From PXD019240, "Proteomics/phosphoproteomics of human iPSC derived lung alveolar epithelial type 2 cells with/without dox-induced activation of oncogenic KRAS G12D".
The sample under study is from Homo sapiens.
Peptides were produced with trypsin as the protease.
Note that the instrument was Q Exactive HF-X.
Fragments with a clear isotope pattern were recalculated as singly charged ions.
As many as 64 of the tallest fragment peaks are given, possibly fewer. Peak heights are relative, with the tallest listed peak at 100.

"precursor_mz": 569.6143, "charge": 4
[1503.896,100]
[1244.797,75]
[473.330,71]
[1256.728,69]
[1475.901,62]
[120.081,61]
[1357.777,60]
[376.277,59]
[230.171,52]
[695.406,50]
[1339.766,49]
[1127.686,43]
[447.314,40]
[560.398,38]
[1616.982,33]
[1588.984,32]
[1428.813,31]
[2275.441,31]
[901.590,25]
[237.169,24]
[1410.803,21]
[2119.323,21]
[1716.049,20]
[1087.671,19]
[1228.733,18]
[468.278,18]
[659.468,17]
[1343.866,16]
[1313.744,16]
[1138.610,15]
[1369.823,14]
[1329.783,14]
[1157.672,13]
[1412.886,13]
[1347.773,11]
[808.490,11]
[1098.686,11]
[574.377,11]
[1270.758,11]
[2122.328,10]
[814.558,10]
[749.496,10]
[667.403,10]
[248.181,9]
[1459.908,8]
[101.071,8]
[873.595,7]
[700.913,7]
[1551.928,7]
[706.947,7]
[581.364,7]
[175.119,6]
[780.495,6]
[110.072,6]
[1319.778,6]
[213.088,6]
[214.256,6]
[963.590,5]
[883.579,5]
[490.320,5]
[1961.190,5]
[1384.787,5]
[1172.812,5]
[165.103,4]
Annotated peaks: 376.28 is y1; 447.31 is y2; 560.40 is y3; 659.47 is y4; 1244.80 is b5; 1343.87 is b6; 1503.90 is b7; 1616.98 is b8; 1716.05 is b9; 1475.90 is a7; 1588.98 is a8; 2275.44 is precursor; 101.07 is immonium Q; 230.17 is intact tag
Proposed sequence: [TMT6plex]-K[TMT6plex]GQK[TMT6plex]DVC[Carbamidomethyl]IVLAK[TMT6plex] (0.99)
Formula: C91[13C]16H187N21[15N]4O25S
Precursor error: +0.5 ppm
Explained intensity: 40%
Protein: Charged multivesicular body protein 3 (CHMP3, Q9Y3E7)
Location: 54-65
Observed mass: 2274.428 Da
Order taken from the database: K1-D5